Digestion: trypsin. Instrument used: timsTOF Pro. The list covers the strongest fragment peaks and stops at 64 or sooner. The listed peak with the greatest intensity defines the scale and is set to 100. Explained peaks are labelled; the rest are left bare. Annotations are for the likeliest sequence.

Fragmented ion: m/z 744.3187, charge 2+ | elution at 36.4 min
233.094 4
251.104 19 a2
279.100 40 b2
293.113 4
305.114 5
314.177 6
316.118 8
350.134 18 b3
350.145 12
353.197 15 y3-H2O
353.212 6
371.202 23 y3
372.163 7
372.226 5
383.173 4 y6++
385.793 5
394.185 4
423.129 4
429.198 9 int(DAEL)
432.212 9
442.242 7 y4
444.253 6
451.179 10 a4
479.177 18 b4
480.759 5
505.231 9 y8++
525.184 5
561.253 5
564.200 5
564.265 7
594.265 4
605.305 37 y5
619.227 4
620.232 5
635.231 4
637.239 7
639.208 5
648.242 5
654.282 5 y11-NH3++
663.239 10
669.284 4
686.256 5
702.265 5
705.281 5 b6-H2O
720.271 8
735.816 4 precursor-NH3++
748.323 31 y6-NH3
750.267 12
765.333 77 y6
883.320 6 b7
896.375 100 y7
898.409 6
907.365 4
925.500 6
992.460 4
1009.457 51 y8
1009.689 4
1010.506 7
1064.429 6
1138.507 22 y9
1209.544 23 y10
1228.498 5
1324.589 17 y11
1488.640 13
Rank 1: YDAELMC(+57.02)YAHSK - 99%
Molecular formula: C64H94N16O21S2; Theoretical neutral mass: 1486.6221 Da; Mass error: +0.5 ppm; Measured neutral mass: 1486.623 Da